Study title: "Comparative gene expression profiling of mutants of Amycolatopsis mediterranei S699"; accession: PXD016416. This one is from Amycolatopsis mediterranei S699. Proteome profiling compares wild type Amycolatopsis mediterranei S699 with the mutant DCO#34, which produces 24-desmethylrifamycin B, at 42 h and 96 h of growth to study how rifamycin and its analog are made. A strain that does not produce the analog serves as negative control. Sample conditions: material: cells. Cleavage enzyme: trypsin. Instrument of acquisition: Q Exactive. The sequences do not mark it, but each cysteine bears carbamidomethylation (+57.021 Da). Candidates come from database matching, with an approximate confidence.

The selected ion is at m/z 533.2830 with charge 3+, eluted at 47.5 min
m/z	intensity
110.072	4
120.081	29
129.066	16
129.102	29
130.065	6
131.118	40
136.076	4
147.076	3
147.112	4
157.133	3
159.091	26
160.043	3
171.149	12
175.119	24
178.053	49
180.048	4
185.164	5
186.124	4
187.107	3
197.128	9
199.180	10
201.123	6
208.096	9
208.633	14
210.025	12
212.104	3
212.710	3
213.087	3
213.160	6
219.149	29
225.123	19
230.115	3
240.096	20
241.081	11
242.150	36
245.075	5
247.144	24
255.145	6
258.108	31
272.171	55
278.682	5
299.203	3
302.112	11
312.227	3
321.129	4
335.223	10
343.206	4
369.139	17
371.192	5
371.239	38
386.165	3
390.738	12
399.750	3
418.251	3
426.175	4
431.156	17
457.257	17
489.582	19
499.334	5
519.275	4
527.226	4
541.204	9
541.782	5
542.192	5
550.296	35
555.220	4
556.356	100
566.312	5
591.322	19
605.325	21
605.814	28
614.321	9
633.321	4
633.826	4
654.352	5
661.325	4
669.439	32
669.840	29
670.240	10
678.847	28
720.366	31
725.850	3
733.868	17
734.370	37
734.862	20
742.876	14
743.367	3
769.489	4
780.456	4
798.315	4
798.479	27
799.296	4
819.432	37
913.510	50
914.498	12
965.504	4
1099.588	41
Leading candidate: IQEQWDEIGKVPR, confident, 99%
Source protein: DNA repair ATPase (RAM_12125, A0A9R0NUP5)
Location: 339-351
Species: Amycolatopsis mediterranei
Observed mass: 1596.827 Da
Order not shown by the fragments: none
Matched peaks:
* 159.09 = immonium W
* 175.12 = y_1
* 186.12 = y_3(2+)
* 197.13 = internal-VP
* 225.12 = b_2-NH3
* 230.12 = internal-QE-CO
* 240.10 = internal-QE-H2O
* 242.15 = b_2
* 245.08 = internal-DE
* 255.15 = y_2-NH3
* 258.11 = internal-QE
* 272.17 = y_2
* 278.68 = y_5(2+)
* 302.11 = internal-WD
* 335.22 = y_6(2+)
* 371.19 = b_3
* 371.24 = y_3
* 386.17 = internal-QEQ
* 390.74 = y_7-H2O(2+)
* 431.16 = internal-WDE
* 457.26 = y_8(2+)
* 499.33 = y_4
* 541.78 = y_9-NH3(2+)
* 550.30 = y_9(2+)
* 556.36 = y_5
* 605.33 = y_10-H2O(2+)
* 605.81 = y_10-NH3(2+)
* 614.32 = y_10(2+)
* 669.44 = y_6
* 669.84 = y_11-H2O(2+)
* 678.85 = y_11(2+)
* 733.87 = y_12-H2O(2+)
* 734.37 = y_12-NH3(2+)
* 742.88 = y_12(2+)
* 798.48 = y_7
* 913.51 = y_8
* 1099.59 = y_9